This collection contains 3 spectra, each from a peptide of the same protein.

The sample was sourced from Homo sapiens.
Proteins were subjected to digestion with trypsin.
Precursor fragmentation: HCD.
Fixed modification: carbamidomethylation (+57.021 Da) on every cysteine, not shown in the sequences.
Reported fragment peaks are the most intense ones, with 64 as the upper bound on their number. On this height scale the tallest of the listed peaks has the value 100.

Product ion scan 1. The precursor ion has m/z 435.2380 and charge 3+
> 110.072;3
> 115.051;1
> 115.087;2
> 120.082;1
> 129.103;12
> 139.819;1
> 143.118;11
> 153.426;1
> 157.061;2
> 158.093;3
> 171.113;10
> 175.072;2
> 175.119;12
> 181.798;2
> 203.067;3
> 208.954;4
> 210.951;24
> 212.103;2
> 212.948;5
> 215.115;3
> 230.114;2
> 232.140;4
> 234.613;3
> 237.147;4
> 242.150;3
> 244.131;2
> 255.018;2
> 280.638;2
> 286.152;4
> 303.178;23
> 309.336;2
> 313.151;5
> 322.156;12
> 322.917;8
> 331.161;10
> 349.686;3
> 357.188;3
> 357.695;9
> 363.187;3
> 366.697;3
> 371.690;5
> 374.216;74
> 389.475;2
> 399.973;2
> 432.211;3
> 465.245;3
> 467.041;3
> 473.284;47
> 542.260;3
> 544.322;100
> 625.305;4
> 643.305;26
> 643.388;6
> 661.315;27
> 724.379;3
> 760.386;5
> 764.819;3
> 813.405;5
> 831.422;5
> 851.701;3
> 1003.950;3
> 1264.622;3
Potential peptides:
#1 SN[Deamidated]KTQTVAVAAGR, probability 99%
Annotation: 143.12 (int(VA-CO)), 158.09 (y1-NH3), 171.11 (int(VA)), 175.07 (a2), 175.12 (y1), 203.07 (b2), 212.10 (int(TQ-H2O)), 215.12 (y2-NH3), 230.11 (int(TQ)), 232.14 (y2), 237.15 (y5^2), 242.15 (int(AVA)), 244.13 (int(N[Deamidated]K)), 280.64 (b5^2), 286.15 (y3-NH3), 303.18 (y3), 313.15 (b3-H2O), 322.16 (b6-H2O^2), 331.16 (b3), 357.19 (y4-NH3), 371.69 (b7-H2O^2), 374.22 (y4), 432.21 (b4), 473.28 (y5), 542.26 (b5-H2O), 544.32 (y6), 643.31 (b6-H2O), 643.39 (y7), 661.32 (b6), 760.39 (b7), 813.41 (b8-H2O), 831.42 (b8)

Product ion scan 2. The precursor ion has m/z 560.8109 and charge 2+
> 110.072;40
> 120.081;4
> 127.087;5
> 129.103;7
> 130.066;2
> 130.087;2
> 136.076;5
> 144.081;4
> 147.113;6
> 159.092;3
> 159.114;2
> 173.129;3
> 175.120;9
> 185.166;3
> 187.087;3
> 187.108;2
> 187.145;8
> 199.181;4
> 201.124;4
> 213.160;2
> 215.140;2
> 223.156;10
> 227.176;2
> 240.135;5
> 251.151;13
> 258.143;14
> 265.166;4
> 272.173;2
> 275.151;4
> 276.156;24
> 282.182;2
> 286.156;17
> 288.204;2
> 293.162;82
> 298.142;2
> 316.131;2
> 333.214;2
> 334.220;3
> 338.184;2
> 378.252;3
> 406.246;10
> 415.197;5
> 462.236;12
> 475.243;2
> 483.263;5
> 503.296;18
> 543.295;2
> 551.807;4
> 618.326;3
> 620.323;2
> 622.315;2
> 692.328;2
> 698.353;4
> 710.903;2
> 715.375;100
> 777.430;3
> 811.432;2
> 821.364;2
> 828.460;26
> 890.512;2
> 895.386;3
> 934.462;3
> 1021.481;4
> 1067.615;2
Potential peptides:
#1 [Acetyl]-LHLPDNTLR, probability 99%
Annotation: 110.07 (immonium H), 175.12 (y1), 187.15 (int(TL-CO)), 215.14 (int(TL)), 223.16 (int(HL-CO)), 251.15 (int(HL)), 265.17 (a2), 275.15 (b2-H2O), 288.20 (y2), 293.16 (b2), 378.25 (a3), 406.25 (b3), 483.26 (y8^2), 503.30 (b4), 551.81 (precursor-H2O^2), 618.33 (b5), 698.35 (y6-NH3), 715.38 (y6), 811.43 (y7-NH3), 828.46 (y7)

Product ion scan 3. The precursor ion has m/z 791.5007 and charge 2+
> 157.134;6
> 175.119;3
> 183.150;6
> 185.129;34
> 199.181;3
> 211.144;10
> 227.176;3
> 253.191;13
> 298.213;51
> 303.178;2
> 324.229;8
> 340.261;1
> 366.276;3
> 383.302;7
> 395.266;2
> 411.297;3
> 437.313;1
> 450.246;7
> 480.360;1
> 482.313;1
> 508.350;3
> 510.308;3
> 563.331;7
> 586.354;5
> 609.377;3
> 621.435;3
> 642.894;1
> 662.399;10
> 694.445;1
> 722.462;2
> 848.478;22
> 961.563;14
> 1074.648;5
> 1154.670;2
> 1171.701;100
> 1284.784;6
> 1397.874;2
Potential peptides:
#1 LALLPLLWVLFQR, probability 99%
Annotation: 157.13 (a2), 175.12 (y1), 183.15 (int(LP-CO)), 185.13 (b2), 199.18 (int(LL-CO)), 211.14 (int(LP)), 227.18 (int(LL)), 298.21 (b3), 303.18 (y2), 324.23 (int(LLP)), 383.30 (a4), 395.27 (int(ALLP)), 411.30 (b4), 437.31 (int(LLPL)), 450.25 (y3), 508.35 (b5), 510.31 (int(PLLW)), 563.33 (y4), 586.35 (y9^2), 609.38 (int(PLLWV)), 621.44 (b6), 642.89 (y10^2), 662.40 (y5), 722.46 (int(PLLWVL)), 848.48 (y6), 961.56 (y7), 1074.65 (y8), 1154.67 (y9-NH3), 1171.70 (y9), 1284.78 (y10), 1397.87 (y11)

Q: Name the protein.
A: Interleukin-27 receptor subunit alpha (IL27RA, Q6UWB1).

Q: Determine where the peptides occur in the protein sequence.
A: LALLPLLWVLFQR (17-29), SNKTQTVAVAAGR (75-87), LHLPDNTLR (506-514).

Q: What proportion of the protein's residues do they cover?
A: They account for 35 of the protein's 636 residues (6%).